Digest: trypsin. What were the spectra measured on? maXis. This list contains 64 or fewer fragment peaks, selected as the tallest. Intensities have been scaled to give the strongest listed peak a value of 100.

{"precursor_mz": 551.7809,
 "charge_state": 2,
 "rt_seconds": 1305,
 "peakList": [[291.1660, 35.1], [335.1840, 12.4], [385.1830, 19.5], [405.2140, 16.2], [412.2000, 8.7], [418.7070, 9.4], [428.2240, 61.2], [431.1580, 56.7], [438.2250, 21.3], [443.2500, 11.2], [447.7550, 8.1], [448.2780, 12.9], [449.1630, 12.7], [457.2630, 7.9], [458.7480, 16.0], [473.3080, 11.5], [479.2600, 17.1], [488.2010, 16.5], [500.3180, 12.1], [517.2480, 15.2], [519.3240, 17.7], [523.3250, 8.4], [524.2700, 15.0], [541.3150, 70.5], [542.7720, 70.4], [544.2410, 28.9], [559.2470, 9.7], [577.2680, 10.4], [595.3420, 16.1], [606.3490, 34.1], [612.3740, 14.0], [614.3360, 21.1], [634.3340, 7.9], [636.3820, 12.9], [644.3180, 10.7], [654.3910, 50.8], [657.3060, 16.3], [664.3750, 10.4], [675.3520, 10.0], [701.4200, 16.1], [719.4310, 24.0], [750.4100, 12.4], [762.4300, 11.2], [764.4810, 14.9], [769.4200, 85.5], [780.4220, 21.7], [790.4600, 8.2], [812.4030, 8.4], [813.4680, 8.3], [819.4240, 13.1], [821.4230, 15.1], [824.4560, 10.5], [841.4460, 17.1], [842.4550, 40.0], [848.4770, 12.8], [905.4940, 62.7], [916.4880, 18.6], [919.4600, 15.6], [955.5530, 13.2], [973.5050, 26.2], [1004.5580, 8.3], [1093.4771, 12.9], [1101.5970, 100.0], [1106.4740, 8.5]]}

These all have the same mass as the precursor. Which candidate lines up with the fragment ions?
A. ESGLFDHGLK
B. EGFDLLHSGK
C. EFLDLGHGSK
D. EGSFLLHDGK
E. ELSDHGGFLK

EGFDLLHSGK, listed as B.

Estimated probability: 99%
Annotation: 291.1660: y3, 428.2240: y4, 431.1580: b4-H2O, 449.1630: b4, 458.7480: y8(2+), 479.2600: internal DLLH, 541.3150: y5, 542.7720: precursor-H2O(2+), 544.2410: b5-H2O, 636.3820: y6-H2O, 654.3910: y6, 769.4200: y7, 812.4030: b7, 916.4880: y8, 973.5050: y9